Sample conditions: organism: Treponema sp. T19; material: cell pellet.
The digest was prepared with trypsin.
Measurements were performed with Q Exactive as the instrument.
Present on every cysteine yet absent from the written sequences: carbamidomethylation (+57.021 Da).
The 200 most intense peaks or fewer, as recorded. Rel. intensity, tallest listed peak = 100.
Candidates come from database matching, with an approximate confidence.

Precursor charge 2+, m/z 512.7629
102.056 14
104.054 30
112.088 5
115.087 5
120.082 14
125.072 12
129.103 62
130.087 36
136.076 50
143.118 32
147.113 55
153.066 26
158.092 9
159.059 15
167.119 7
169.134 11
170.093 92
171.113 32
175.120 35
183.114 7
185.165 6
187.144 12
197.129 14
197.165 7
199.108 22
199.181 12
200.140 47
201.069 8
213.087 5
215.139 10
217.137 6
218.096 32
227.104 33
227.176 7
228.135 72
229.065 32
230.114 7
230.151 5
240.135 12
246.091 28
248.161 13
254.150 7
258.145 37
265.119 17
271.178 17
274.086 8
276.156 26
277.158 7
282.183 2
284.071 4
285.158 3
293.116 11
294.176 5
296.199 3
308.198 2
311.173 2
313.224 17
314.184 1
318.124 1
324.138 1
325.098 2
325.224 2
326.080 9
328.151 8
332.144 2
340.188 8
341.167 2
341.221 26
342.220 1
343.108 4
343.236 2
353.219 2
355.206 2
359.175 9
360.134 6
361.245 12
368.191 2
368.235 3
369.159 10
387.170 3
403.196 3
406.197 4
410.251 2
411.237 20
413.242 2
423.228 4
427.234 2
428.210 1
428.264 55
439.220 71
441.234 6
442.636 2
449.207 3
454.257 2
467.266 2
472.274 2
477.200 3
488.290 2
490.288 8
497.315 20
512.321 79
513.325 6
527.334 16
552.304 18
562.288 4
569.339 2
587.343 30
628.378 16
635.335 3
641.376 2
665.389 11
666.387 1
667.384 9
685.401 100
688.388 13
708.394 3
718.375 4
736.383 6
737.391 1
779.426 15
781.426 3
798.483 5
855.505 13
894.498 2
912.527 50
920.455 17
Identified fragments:
ion	m/z
y1	147.11
y2	276.16
y3	439.22
y4	552.30
y5	665.39
y6	779.43
b2	246.09
b3	360.13
y1-H2O	129.10
y1-NH3	130.09
y2-H2O	258.15
b2-NH3	229.07
b3-NH3	343.11
a2	218.10
int NLI	341.22
int MNL	359.18
int IYE	406.20
immonium E	102.06
immonium M	104.05
immonium Y	136.08
y2 isotope	277.16
y5 isotope	666.39
Candidate: NMNLIYEK
Match confidence: 99%
Mass error: +5.2 ppm; Matched intensity: 31%; Bond coverage: 6 of 7; Source protein: OmpA-like domain-containing protein (HMPREF9195_02018, A0AA87NKH6); Observed mass: 1023.511 Da; Residues the ladder does not order: N1-M2
Probable co-eluting peptide: KIYTETITPELTK (3+), giving y2 248.16, y3 361.25, y4 490.29, y5 587.34, y6 688.39